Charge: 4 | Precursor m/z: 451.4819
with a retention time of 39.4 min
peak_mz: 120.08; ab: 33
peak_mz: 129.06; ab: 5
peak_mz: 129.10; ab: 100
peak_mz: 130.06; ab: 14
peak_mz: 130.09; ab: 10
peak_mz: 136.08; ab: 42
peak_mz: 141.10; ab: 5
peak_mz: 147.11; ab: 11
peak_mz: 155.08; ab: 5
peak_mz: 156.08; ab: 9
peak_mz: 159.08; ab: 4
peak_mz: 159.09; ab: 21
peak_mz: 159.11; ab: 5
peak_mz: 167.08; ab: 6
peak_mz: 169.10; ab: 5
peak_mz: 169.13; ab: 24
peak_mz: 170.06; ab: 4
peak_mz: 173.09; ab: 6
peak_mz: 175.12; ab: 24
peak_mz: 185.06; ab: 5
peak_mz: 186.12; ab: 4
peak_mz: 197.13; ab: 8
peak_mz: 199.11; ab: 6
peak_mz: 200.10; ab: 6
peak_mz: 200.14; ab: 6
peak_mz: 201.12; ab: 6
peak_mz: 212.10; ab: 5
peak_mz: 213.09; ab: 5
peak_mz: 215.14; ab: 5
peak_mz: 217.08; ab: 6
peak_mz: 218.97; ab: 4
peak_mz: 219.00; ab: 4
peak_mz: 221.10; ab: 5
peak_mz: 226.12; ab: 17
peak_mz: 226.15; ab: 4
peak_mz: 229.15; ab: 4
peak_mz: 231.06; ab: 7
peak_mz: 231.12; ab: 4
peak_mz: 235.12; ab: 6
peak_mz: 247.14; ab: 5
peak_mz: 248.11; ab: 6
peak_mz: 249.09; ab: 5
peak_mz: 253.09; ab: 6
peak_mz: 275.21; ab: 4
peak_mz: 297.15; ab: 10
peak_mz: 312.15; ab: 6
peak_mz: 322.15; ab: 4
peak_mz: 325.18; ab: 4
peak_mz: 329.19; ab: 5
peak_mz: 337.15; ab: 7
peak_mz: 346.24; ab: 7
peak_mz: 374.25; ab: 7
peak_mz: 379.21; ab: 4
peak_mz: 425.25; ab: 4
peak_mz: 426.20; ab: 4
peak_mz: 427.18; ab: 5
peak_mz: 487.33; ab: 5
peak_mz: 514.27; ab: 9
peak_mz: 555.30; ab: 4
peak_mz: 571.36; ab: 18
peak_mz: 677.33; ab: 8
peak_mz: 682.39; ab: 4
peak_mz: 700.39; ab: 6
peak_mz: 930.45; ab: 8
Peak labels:
y1+: 147.11
y2+: 275.21
y3+: 346.24
y5+: 571.36
y6+: 700.39
y8+: 930.45
b2+: 200.10
b4+: 514.27
b5+: 677.33
y1-H2O+: 129.10
y1-NH3+: 130.09
y6-H2O+: 682.39
int PQA: 297.15
int PVD: 312.15
int PQAK: 425.25
int PVDD: 427.18
imm. Y: 136.08
imm. W: 159.09
Call: AQKWYPVDDEPQAKK
Confidence: 0.99
Not ruled out: n/a
Molecular formula: C82H123N21O25 | Theoretical neutral mass: 1801.8999 Da | Error: -0.8 ppm | Bond coverage: 9 of 14 | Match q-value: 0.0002 | Protein: 60S ribosomal protein L6-B (ALT_8142, A0AAN4TDR9) | Stretches of unproven order: A1-Q2, K3-W4, P6-V7, P11-Q12

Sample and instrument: Conditions of this sample: material: conidial surface peptides (trypsin shaving); medium: potato dextrose agar. Proteolytic enzyme: trypsin. Data were collected on Q Exactive HF.